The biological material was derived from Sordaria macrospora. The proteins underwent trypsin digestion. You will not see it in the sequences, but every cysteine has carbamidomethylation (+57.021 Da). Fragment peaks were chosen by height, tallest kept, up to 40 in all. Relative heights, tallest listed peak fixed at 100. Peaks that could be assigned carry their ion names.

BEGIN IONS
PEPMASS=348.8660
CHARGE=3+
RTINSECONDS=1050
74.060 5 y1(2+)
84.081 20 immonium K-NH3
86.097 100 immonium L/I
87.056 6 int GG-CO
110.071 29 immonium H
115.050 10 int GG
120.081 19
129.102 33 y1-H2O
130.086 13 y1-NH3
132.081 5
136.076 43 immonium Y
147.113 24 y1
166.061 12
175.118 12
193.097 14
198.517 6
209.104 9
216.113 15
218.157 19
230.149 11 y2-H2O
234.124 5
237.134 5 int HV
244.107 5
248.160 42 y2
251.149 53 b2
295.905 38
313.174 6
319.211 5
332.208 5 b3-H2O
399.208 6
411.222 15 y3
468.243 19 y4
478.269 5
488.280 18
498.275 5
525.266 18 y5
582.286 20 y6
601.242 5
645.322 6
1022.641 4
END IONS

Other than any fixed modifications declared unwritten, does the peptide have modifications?
Negative.

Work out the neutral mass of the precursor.
1043.576 Da. Working: subtract the proton mass 1.00728 from the m/z, then multiply by 3.

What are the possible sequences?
{"IHVLGGGYTK": "high, 99%"}

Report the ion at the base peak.
m/z 86.097 = immonium L/I; the immonium ion of leucine or isoleucine.

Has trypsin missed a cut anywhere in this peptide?
The peptide contains none.

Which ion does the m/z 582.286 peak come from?
For m/z 582.286, the assignment is y6: the last 6 residues (GGGYTK), charge 1+.